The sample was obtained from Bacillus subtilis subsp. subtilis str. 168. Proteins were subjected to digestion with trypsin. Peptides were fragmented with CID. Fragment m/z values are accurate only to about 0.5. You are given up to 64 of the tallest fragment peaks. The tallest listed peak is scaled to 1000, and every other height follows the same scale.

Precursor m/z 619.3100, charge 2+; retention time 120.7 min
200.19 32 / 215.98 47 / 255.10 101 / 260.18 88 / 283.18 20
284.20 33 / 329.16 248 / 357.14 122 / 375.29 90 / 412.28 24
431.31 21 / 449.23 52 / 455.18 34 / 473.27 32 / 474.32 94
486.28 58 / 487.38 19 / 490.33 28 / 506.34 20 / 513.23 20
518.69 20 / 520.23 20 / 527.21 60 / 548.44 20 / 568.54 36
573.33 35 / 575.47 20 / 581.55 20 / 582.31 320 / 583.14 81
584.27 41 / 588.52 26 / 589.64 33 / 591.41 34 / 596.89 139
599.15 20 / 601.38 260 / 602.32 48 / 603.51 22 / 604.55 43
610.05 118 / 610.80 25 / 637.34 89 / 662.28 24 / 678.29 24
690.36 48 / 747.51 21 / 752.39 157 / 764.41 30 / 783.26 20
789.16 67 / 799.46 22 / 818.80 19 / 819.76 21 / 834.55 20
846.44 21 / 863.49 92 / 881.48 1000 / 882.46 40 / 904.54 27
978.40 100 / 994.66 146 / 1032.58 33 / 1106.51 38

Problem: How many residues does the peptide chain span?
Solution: The peptide is 9 residues long.

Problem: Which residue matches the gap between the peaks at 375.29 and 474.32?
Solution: The distance between the peaks is 99.03, which fits the residue mass of valine (V), 99.07.

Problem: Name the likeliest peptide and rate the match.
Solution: [Carbamidomethyl]-WLEDYVDLK
Assignment confidence: probable, 90%

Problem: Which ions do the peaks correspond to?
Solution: y2 = 260.18; y3 = 375.29; y4 = 474.32; y5 = 637.34; y6 = 752.39; y7 = 881.48; y8 = 994.66; b2 = 357.14; b3 = 486.28; b4 = 601.38; b5 = 764.41; b6 = 863.49; b7 = 978.40; a2 = 329.16; a4 = 573.33; prec-H2O^2+ = 610.05; b3 isotope = 487.38; b4 isotope = 602.32; y7 isotope = 882.46

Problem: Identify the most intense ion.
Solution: The signal at m/z 881.48 is annotated y7: the last 7 residues (EDYVDLK), charge 1+.

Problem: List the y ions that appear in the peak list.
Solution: y2, y3, y4, y5, y6, y7 and y8.

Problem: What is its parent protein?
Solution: Phenylalanine--tRNA ligase beta subunit (pheT, P17922), residues 7 to 15.